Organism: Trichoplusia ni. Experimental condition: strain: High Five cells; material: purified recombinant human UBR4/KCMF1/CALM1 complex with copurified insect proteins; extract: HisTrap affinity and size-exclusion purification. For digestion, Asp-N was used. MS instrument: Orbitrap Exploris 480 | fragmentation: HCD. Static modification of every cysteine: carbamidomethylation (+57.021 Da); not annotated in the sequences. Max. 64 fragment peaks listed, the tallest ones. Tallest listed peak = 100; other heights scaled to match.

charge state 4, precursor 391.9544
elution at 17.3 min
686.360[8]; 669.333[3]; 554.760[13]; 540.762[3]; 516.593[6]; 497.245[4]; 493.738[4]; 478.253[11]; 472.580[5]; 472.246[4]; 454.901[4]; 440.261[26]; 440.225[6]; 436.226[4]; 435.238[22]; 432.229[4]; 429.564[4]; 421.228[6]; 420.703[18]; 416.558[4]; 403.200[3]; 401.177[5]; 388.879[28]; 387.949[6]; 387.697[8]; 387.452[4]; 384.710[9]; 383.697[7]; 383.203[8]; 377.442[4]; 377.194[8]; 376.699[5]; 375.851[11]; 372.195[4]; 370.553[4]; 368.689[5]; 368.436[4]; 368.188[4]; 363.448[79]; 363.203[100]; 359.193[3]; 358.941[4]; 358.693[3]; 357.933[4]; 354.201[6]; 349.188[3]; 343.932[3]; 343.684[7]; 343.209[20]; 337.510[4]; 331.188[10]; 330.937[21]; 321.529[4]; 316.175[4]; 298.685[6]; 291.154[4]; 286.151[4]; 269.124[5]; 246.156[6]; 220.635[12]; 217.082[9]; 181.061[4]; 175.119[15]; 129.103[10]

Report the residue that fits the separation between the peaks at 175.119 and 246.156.
The gap equals 71.037 and corresponds to alanine (A), which has a residue mass of 71.037.

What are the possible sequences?
DERPARDERPPAR (prob. 99%)

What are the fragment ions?
363.203 is y(6)(2+), 388.879 is y(10)(3+), 440.261 is y(4), 330.937 is y(11)(4+), 343.209 is y(3), 420.703 is b(7)(2+), 175.119 is y(1), 554.760 is b(9)-NH3(2+), 220.635 is y(4)(2+), 375.851 is b(9)(3+), 331.188 is y(11)(4+) iso1, 217.082 is a(2), 387.697 is prec-NH3(4+), 383.203 is ERP internal, 440.225 is PARD internal, 246.156 is y(2), 354.201 is y(6)-H2O(2+), 298.685 is y(5)(2+), 387.949 is prec-NH3(4+) iso1, 401.177 is b(3), 387.452 is prec-H2O(4+), 286.151 is ER internal